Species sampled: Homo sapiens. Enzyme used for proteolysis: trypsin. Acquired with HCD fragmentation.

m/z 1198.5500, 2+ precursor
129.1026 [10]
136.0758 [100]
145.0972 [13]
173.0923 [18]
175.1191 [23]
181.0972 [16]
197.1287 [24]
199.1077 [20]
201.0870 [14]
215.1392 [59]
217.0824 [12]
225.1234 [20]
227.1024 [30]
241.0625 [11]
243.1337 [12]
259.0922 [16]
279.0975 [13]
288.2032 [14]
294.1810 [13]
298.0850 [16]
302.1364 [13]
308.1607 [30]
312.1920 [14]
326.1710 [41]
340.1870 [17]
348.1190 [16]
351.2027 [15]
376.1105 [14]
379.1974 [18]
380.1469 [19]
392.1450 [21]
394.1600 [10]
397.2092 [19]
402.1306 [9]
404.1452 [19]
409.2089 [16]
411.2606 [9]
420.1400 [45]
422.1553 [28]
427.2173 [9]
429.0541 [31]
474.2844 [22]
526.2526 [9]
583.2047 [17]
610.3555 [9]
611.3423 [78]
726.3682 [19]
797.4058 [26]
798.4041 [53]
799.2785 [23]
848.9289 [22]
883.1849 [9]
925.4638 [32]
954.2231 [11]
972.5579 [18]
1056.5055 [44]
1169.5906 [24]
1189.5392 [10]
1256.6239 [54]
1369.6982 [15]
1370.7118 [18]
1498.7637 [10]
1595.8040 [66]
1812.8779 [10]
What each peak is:
- 175.1191: y1
- 288.2032: y2
- 474.2844: y3
- 611.3423: y4
- 726.3682: y5
- 797.4058: y6
- 925.4638: y7
- 1056.5055: y8
- 1169.5906: y9
- 1256.6239: y10
- 1369.6982: y11
- 1595.8040: y13
- 798.4041: y13^2
- 848.9289: y14^2
- 259.0922: b2
- 422.1553: b3
- 404.1452: b3-18
- 394.1600: a3
- 1189.5392: p-18^2
- 181.0972: int TP-18
- 199.1077: int TP
- 215.1392: int EL-28
- 217.0824: int DT
- 225.1234: int EL-18
- 227.1024: int PE
- 243.1337: int EL
- 279.0975: int YD
- 340.1870: int PEL
- 380.1469: int YDT
- 427.2173: int PELS
- 136.0758: immonium Y
- 1370.7118: y11 M+1
Proposed peptide: [Acetyl]-DTYYDTPELSLMQADHWLR (0.99)
Precursor mass error: +2.7 ppm; Explained intensity: 63%; Organism: Homo sapiens; Measured neutral mass: 2395.085 Da; Order taken from the database: D1-T2, Y4-D5, P7-E8